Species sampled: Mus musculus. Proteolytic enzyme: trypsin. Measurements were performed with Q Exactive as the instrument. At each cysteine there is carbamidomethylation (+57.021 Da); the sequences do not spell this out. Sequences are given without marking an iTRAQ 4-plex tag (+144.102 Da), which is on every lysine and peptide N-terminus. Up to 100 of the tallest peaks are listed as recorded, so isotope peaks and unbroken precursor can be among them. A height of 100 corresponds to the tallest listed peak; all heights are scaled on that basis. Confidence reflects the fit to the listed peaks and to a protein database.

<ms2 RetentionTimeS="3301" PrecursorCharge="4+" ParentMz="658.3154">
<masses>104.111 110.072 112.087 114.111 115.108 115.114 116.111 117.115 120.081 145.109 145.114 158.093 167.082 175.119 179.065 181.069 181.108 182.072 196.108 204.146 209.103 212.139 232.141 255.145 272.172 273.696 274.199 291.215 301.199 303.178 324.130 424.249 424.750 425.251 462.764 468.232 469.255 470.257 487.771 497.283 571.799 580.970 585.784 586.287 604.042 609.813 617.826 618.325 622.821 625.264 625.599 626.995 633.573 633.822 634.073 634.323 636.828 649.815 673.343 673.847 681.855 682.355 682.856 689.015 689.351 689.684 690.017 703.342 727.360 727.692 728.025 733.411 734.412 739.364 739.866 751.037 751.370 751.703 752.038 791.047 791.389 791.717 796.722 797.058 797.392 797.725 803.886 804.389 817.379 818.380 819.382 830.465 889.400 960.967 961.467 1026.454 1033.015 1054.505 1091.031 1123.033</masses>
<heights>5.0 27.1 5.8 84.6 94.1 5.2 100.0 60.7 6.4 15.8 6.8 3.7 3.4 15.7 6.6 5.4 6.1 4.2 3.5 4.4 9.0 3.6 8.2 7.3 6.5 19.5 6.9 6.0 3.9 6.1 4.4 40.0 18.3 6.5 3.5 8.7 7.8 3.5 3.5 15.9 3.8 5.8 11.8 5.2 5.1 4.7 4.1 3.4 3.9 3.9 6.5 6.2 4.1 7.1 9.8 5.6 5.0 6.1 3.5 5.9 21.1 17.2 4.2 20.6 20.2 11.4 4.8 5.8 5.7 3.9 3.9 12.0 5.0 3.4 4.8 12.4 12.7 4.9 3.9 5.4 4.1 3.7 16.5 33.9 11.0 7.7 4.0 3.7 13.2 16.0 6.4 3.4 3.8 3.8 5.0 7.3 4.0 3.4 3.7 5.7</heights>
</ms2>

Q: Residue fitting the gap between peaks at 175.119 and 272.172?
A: The step is 97.053; proline (P) has residue mass 97.053 and matches it.

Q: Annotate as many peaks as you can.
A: 116.111 (tag reporter), 115.108 (tag reporter), 114.111 (tag reporter), 117.115 (tag reporter), 424.249 (y7²⁺), 110.072 (imm. H), 681.855 (y12-H3PO4²⁺), 424.750 (y7²⁺ isotope), 682.355 (y12-H3PO4²⁺ isotope), 497.283 (y4), 145.109 (intact tag), 175.119 (y1), 733.411 (y6-NH3), 585.784 (b8²⁺), 634.073 (prec-H3PO4⁴⁺ isotope), 468.232 (b3), 255.145 (y2-NH3), 633.822 (prec-H3PO4⁴⁺), 272.172 (y2), 425.251 (y7²⁺ 2nd isotope), 120.081 (imm. F), 649.815 (b9²⁺), 112.087 (imm. R-NH3), 634.323 (prec-H3PO4⁴⁺ 2nd isotope), 115.114 (tag reporter), 586.287 (b8²⁺ isotope), 734.412 (y6-NH3 isotope), 739.866 (y13-H3PO4²⁺ isotope), 682.856 (y12-H3PO4²⁺ 2nd isotope), 617.826 (y11-H3PO4²⁺), 803.886 (y14-H3PO4²⁺), 1033.015 (y17-H3PO4²⁺), 158.093 (y1-NH3), 804.389 (y14-H3PO4²⁺ isotope), 830.465 (y7-NH3), 739.364 (y13-H3PO4²⁺), 618.325 (y11-H3PO4²⁺ isotope)

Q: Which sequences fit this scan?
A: HADGEKEDQFNGS(+79.97)PPRPQPR
Match confidence: 0.99
Alternative assignments: n/a